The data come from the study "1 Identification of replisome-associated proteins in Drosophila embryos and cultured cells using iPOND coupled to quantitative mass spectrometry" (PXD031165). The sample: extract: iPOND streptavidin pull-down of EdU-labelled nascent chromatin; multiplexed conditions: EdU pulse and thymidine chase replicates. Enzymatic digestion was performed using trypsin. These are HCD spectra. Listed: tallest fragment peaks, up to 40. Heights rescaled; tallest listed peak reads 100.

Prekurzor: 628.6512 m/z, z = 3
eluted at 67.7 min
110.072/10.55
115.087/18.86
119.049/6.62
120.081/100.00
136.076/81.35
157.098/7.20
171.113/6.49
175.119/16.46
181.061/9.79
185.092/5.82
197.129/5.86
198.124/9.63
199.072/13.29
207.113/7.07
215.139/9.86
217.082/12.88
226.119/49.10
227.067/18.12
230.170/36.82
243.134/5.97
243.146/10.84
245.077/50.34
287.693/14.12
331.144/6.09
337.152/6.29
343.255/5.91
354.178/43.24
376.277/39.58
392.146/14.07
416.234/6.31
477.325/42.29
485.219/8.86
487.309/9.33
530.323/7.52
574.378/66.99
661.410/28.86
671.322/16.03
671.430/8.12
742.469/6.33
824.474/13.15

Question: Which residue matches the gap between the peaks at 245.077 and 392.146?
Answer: The difference is 147.069, which corresponds to phenylalanine (F), residue mass 147.068.

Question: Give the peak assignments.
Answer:
376.277,y1+ +K(+229.16)
477.325,y2+ +T
574.378,y3+ +P
287.693,y3++
661.410,y4+ +S
824.474,y5+ +Y
245.077,b2+ +ED
392.146,b3+ +F
227.067,b2-H2O+
217.082,a2+
157.098,internal SP-CO
185.092,internal SP
198.124,internal PQ-CO
226.119,internal PQ
331.144,internal QMA
354.178,internal PQQ
485.219,internal PQQM
120.081,immonium F
136.076,immonium Y
230.170,intact tag

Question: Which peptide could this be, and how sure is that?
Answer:
  EDFLPQQMAYSPTK(+229.16) | 0.99